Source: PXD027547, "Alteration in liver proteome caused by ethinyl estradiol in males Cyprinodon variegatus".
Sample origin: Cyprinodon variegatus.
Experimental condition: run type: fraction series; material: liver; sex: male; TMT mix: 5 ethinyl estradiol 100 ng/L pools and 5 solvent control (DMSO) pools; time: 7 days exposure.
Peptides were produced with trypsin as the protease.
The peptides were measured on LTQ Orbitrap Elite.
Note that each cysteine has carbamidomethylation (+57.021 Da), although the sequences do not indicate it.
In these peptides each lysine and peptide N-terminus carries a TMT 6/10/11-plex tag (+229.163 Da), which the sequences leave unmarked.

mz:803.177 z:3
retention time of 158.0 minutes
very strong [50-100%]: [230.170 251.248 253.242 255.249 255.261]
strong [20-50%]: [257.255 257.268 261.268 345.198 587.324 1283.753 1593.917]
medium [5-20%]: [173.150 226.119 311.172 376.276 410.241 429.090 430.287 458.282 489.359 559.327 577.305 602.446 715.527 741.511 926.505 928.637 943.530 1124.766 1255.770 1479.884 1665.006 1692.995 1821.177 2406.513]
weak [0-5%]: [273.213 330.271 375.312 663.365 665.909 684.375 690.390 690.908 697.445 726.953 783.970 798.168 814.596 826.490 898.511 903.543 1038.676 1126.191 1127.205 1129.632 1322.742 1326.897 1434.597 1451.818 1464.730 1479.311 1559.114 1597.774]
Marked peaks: 230.170 is whole tag; 1593.917 is b10; 587.324 is b3; 1283.753 is b7; 345.198 is b1; 1124.766 is y8; 1692.995 is b11; 1255.770 is a7; 489.359 is y2; 376.276 is y1; 1479.884 is b9; 715.527 is y4; 926.505 is b6; 559.327 is a3; 458.282 is b2; 928.637 is y6; 1665.006 is a11; 430.287 is a2; 602.446 is y3; 410.241 is int(PVNV); 741.511 is y9++; 311.172 is int(PVN); 898.511 is a6; 684.375 is b4; 903.543 is b12++; 814.596 is y5; 690.908 is b8++; 697.445 is int(PLEK)
First choice: DLEPLEKPVNVLLLK
Certainty: 99%
Elemental formula: C104[13C]12H198N21[15N]3O29; Theoretical neutral mass: 2406.5070 Da; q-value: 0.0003; Precursor neutral mass: 2406.509 Da; Stretches of unproven order: L5-E6